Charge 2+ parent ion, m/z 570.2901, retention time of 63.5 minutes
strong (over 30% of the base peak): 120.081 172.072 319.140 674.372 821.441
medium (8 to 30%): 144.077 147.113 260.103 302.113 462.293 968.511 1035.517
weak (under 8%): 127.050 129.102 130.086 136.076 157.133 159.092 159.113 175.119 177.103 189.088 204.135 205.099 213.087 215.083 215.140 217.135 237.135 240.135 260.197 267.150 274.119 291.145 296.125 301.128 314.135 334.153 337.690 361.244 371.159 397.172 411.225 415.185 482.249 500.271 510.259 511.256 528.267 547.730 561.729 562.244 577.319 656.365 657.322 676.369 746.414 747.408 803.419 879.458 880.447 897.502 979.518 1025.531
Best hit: NGFFPDTTLK - firm
Chemical formula: C53H78N12O16 | Calculated mass: 1138.5659 Da | Precursor mass error: -0.2 ppm | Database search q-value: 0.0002
Peak annotations:
120.081  immonium F
674.372  y6
319.140  b3
821.441  y7
172.072  b2
144.077  a2
462.293  y4
968.511  y8
302.113  b3-NH3
147.113  y1
337.690  y6²⁺
129.102  y1-H2O
314.135  int PDT
301.128  b3-H2O
361.244  y3
577.319  y5
415.185  int PDTT
656.365  y6-H2O
411.225  y7²⁺
260.197  y2
528.267  int PDTTL
130.086  y1-NH3
1025.531  y9
296.125  int PDT-H2O
213.087  int PD
177.103  int GF-CO
215.140  int TL
291.145  a3
205.099  int GF

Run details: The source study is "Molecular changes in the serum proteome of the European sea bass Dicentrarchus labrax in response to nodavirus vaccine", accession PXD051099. Sample: Dicentrarchus labrax. Sample details: material: blood serum. Digestion enzyme: trypsin. Acquisition was done on Orbitrap Exploris 480.